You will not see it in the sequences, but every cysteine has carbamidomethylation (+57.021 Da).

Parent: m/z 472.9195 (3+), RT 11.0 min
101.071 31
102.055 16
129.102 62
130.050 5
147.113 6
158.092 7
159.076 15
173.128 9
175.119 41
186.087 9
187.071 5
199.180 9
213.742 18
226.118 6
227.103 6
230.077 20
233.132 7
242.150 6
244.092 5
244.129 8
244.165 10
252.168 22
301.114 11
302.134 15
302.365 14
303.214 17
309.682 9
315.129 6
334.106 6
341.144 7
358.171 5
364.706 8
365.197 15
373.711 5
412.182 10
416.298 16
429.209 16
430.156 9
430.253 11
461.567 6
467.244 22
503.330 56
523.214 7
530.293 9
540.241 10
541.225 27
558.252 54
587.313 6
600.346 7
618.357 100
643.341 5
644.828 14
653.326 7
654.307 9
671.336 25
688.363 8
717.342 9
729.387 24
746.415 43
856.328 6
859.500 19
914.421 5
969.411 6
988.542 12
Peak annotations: Q immonium = 101.071, E immonium = 102.055, y_1-NH3 = 158.092, y_1 = 175.119, internal-NA = 186.087, b_2-H2O = 226.118, b_2-NH3 = 227.103, internal-DN = 230.077, internal-LQ = 242.150, internal-QD = 244.092, b_2 = 244.129, y_4++ = 252.168, internal-DNA = 301.114, y_2 = 303.214, y_5++ = 309.682, internal-NAE = 315.129, b_3-NH3 = 341.144, b_3 = 358.171, y_6-H2O++ = 364.706, y_6-NH3++ = 365.197, y_6++ = 373.711, b_4-NH3 = 412.182, y_3 = 416.298, b_4 = 429.209, internal-DNAE = 430.156, y_7++ = 430.253, p-NH3+++ = 467.244, y_4 = 503.330, y_9++ = 530.293, b_5-H2O = 540.241, b_5-NH3 = 541.225, b_5 = 558.252, y_10++ = 587.313, y_5-H2O = 600.346, y_5 = 618.357, a_6 = 643.341, y_11++ = 644.828, b_6-H2O = 653.326, b_6-NH3 = 654.307, b_6 = 671.336, y_6-NH3 = 729.387, y_6 = 746.415, y_7 = 859.500, b_8 = 914.421, y_8 = 988.542
Candidate: KDNAELQDSLKR 0.99
PTMs: none
Theoretical neutral mass: 1415.7369 Da
Error: -0.1 ppm
Explained intensity: 78%
Cleavages seen: 11 of 11
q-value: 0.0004
Neutral mass: 1415.737 Da
Residues the ladder does not order: none

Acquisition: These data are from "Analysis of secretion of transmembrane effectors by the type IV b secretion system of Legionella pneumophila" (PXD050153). Organism of origin: Legionella pneumophila. The protein sample was treated with trypsin for digestion. Acquisition: HCD on Q Exactive.